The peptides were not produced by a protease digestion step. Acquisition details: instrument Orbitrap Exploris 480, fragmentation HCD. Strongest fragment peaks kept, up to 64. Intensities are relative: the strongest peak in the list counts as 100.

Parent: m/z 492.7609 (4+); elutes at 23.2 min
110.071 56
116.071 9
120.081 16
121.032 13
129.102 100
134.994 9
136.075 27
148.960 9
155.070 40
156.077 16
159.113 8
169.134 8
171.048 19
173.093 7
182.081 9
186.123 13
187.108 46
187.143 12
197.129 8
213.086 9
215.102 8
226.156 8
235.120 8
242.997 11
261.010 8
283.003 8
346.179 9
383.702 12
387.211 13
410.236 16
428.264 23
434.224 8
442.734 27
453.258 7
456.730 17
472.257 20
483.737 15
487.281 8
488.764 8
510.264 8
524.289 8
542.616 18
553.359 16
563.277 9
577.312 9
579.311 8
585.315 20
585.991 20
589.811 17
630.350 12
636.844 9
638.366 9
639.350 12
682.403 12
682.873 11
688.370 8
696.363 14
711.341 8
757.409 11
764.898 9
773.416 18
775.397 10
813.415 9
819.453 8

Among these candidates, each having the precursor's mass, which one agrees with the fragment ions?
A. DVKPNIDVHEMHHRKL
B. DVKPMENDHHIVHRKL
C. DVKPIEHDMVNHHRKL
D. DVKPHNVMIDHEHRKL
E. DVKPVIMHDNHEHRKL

(D)

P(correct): 99%
Ion assignments: 110.071 (immonium H), 187.108 (a2), 215.102 (b2), 346.179 (b6 2+), 410.236 (y6 2+), 510.264 (y12 3+), 524.289 (y8 2+), 542.616 (y13 3+), 553.359 (y4), 577.312 (b5), 585.315 (y14 3+), 589.811 (y9 2+), 630.350 (y10-H2O 2+), 639.350 (y10 2+), 682.403 (y5), 696.363 (y11 2+), 764.898 (y12 2+), 813.415 (y13 2+), 819.453 (y6)